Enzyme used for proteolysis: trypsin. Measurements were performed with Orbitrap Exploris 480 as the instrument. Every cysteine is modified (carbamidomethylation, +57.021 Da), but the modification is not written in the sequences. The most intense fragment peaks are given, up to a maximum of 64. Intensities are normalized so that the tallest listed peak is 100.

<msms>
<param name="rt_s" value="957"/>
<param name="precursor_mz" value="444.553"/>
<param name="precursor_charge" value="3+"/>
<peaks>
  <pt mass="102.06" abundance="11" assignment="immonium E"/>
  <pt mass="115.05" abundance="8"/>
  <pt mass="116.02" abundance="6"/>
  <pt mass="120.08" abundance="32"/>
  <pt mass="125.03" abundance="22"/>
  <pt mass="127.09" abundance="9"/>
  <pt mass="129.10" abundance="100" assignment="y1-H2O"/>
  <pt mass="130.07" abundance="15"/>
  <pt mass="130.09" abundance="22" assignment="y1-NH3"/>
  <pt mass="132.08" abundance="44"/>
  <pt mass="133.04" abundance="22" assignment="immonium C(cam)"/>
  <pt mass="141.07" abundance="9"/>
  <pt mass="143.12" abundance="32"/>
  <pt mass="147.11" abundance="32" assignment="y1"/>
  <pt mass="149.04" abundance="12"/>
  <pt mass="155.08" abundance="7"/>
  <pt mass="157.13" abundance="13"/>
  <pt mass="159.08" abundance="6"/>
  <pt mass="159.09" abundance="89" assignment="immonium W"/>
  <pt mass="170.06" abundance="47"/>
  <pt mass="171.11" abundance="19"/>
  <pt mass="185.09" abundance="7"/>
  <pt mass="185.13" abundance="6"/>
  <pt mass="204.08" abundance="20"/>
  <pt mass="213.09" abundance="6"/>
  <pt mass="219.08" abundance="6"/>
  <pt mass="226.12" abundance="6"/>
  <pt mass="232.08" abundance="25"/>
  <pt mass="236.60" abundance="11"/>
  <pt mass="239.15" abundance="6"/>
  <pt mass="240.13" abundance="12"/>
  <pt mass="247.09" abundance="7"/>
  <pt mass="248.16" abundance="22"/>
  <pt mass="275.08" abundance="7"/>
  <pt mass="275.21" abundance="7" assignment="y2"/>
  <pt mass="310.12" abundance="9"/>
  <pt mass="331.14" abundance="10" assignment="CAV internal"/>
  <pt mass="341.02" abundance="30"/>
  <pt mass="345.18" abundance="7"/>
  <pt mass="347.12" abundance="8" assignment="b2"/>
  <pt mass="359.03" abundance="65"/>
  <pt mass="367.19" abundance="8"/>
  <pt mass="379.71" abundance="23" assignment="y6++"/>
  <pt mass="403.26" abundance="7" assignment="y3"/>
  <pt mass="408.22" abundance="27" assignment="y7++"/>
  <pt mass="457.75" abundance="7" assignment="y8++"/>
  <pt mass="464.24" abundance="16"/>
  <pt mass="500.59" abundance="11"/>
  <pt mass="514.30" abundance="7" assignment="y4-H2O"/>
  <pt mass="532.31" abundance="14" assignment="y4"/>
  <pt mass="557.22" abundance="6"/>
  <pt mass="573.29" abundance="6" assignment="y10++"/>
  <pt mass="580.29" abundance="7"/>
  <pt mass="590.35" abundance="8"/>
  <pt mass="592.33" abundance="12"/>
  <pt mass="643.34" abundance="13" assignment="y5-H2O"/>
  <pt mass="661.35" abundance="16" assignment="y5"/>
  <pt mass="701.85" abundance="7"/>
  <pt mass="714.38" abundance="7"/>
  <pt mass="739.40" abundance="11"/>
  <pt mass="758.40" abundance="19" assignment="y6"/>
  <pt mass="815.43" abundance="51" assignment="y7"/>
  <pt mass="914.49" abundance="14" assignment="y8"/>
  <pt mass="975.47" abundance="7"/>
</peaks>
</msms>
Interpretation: WCAVGPEEQKK
Probability: 0.99
Close rivals: none
Mods: only the fixed ones | Elemental formula: C58H90N16O18S | Calculated monoisotopic mass: 1330.6340 Da | Bond coverage: 10 of 10 | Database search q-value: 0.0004 | Neutral mass: 1330.637 Da | Peptide ends: one end was not made by the enzyme | Stretches of unproven order: none